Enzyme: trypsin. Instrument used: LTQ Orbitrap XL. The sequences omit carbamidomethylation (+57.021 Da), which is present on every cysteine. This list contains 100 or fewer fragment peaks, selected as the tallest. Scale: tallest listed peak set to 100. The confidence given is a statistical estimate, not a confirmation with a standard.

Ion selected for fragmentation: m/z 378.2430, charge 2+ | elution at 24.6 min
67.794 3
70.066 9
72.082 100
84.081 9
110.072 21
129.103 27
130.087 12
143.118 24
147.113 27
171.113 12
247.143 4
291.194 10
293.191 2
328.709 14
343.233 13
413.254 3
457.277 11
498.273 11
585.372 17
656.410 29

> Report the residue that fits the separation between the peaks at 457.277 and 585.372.
With a residue mass of 128.095, lysine (K) matches the gap of 128.095.

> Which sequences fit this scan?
{"VAKNPVK": 0.99}

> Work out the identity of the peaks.
* 147.113 = y1
* 343.233 = y3
* 457.277 = y4
* 585.372 = y5
* 293.191 = y5++
* 656.410 = y6
* 328.709 = y6++
* 171.113 = b2
* 413.254 = b4
* 129.103 = y1-H2O
* 130.087 = y1-NH3
* 247.143 = b5-NH3++
* 143.118 = a2
* 70.066 = P immonium
* 72.082 = V immonium
* 84.081 = K-NH3 immonium

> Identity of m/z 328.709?
The annotation at m/z 328.709 is y6++, which stands for the last 6 residues (AKNPVK), charge 2+.

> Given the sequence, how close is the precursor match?
Calc. m/z 378.2423, error +1.7 ppm.

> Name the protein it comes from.
Large ribosomal subunit protein uL6 (rplF, Q88QM0), residues 4 to 10.